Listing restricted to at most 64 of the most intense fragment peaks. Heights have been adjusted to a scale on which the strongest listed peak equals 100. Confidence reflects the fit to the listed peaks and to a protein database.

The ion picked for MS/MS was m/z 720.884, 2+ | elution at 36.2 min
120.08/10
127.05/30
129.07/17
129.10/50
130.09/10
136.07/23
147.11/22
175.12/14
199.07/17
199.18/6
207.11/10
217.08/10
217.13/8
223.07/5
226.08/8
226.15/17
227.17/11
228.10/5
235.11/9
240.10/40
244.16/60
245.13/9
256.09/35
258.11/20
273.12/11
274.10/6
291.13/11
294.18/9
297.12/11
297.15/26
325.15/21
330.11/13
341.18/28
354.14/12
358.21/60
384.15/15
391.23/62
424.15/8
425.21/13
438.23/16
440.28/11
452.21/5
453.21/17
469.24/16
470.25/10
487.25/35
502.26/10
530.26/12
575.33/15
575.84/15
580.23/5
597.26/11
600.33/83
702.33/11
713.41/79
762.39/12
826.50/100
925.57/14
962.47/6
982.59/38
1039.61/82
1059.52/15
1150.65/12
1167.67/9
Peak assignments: 147.11 -> y1 | 244.16 -> y2 | 358.21 -> y3 | 487.25 -> y4 | 600.33 -> y5 | 713.41 -> y6 | 826.50 -> y7 | 925.57 -> y8 | 982.59 -> y9 | 1039.61 -> y10 | 1167.67 -> y11 | 274.10 -> b3 | 129.10 -> y1-H2O | 130.09 -> y1-NH3 | 226.15 -> y2-H2O | 341.18 -> y3-NH3 | 469.24 -> y4-H2O | 1150.65 -> y11-NH3 | 575.33 -> y11-H2O++ | 127.05 -> b2-H2O | 256.09 -> b3-H2O | 384.15 -> b4-H2O | 597.26 -> b7-H2O | 199.07 -> int SE-H2O | 199.18 -> int LL-CO | 217.08 -> int SE | 227.17 -> int LL | 240.10 -> int EQ-H2O | 258.11 -> int EQ | 575.84 -> y11-H2O++ M+1
Leading candidate: GSEQGGVLLLENPK, 99%
Modifications: none | Theoretical neutral mass: 1439.7620 Da | Share of listed intensity explained: 68% | Bond coverage: 11 of 13 | Protein: Isoleucine--tRNA ligase, cytoplasmic (IARS1, P41252) | Location: 1091-1104 | Observed mass: 1439.753 Da | Stretches of unproven order: G1-E3

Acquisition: This one is from Homo sapiens. Fragmented using HCD.